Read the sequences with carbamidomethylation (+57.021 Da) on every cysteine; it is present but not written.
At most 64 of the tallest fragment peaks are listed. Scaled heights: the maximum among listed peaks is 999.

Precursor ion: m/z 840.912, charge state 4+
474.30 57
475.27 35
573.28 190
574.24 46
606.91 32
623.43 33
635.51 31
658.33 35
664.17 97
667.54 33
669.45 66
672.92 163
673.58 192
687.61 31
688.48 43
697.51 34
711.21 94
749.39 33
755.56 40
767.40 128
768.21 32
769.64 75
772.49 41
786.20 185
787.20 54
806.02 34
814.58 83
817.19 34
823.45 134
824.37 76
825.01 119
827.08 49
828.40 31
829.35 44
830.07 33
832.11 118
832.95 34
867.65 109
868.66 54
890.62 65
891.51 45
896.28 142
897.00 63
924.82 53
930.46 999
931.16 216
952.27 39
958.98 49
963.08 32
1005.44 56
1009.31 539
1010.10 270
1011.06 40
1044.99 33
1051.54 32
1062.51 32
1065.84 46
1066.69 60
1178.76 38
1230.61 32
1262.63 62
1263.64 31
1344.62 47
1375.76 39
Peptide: TKEDVPGYN[Deamidated]GPANPEGPVYSVPVKDNPPHER (85%)
PTMs: deamidation on N9
Molecular formula: C148H222N40O50
Matched intensity: 54%
Backbone bonds with an ion: 11 of 30
Order not shown by the fragments: T1-D4, P6-Y8, P11-A12, P14-E15, P17-D25, P27-R31
Ions assigned:
635.51,y5
749.39,y6
867.65,y15++
896.28,y16++
1009.31,y18++
711.21,y19+++
767.40,y21+++
1178.76,y22++
930.46,y26+++
474.30,b4
573.28,b5
890.62,b8
1005.44,b9
1062.51,b10
1230.61,b12
1344.62,b13
672.92,b13++
814.58,b16++
786.20,b15++ or y22+++
574.24,b5 M+1
891.51,b8 M+1

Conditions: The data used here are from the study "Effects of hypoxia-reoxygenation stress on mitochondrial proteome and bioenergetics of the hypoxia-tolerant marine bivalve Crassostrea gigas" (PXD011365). organism=Magallana gigas. Sample details: material: gill mitochondria; extract: phosphoprotein-enriched mitochondrial proteins. Digestion enzyme: trypsin. Low-resolution MS/MS; allow 0.5 m/z on fragment masses.